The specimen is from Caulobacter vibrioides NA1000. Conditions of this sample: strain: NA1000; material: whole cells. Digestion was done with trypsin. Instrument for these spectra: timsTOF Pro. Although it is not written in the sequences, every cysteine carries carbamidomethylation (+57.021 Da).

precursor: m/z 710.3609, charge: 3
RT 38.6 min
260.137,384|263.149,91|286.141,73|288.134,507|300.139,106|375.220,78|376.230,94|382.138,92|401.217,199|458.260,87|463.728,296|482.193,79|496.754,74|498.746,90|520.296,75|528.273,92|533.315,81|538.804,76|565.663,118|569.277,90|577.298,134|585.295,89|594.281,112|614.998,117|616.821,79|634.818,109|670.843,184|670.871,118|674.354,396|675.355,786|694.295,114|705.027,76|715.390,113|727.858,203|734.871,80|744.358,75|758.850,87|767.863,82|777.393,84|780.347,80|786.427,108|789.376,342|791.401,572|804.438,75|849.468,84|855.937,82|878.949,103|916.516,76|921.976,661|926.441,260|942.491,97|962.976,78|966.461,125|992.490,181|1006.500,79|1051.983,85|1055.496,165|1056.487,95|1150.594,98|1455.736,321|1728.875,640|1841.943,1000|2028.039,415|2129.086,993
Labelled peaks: y3 at 375.220 | y5 at 577.298 | y6 at 674.354 | y7 at 789.376 | y8 at 926.441 | y8 2+ at 463.728 | y9 at 1055.496 | y14 2+ at 791.401 | y15 at 1728.875 | y16 at 1841.943 | y17 at 2028.039 | b2 at 288.134 | b3 at 401.217 | b11 2+ at 670.843 | b12 at 1455.736 | y15-H2O 2+ at 855.937 | b6-H2O at 715.390 | a2 at 260.137 | p at 2129.086 | GEV internal at 286.141 | PMA internal at 300.139 | EHD internal at 382.138
ID: TWIFKGEVLEHDPMALDK (0.99)
Mods: none
Formula: C98H149N23O28S
Theoretical neutral mass: 2128.0663 Da
Matched intensity: 58%
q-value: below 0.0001
Order not shown by the fragments: K5-L9, M14-A15, L16-K18